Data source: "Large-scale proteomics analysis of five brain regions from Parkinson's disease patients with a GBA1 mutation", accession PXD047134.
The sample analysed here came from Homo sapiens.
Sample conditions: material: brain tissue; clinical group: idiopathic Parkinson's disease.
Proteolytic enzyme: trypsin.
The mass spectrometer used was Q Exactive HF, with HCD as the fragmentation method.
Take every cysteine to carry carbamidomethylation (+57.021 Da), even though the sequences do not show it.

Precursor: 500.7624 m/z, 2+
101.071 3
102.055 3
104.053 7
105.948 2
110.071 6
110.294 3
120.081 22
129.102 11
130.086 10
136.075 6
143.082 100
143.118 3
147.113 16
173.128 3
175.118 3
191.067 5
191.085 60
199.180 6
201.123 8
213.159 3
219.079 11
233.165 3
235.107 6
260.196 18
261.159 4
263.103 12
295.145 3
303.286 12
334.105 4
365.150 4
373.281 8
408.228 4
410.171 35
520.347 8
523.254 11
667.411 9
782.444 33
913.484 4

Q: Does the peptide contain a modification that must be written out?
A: No.

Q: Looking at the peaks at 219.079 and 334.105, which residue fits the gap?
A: They sit 115.026 apart, and that matches aspartate (D) (residue mass 115.027).

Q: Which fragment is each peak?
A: 147.113 -> y1 +K, 260.196 -> y2 +L, 373.281 -> y3 +L, 520.347 -> y4 +F, 667.411 -> y5 +F, 782.444 -> y6 +D, 913.484 -> y7 +M, 219.079 -> b2 +SM, 334.105 -> b3 +D, 129.102 -> y1-H2O, 130.086 -> y1-NH3, 191.085 -> a2, 233.165 -> int. FL-CO, 235.107 -> int. DF-CO, 261.159 -> int. FL, 263.103 -> int. DF, 295.145 -> int. FF, 408.228 -> int. FFL, 410.171 -> int. DFF, 523.254 -> int. DFFL, 104.053 -> immonium M, 120.081 -> immonium F

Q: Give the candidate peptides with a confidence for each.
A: SMDFFLLK
Match confidence: 0.99

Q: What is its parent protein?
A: A-type potassium channel modulatory protein DPP6 (DPP6, P42658), residues 546 to 553.

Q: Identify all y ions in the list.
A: y1, y2, y3, y4, y5, y6 and y7.